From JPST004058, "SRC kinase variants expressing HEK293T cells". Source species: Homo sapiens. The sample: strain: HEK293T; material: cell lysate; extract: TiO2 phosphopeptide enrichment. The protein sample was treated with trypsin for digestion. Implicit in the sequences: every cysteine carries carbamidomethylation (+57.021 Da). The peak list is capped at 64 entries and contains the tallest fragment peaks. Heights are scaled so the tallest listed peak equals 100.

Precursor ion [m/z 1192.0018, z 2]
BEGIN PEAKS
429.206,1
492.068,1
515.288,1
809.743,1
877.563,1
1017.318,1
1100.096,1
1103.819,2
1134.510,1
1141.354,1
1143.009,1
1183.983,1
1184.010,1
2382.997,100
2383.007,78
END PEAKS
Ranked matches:
1. KGAGDGS[Phospho]DEEVDGKADGAEAKPAE 60%
Fragment ions: 515.29: y5; 429.21: b5; 1143.01: p-H3PO4++; 2383.00: p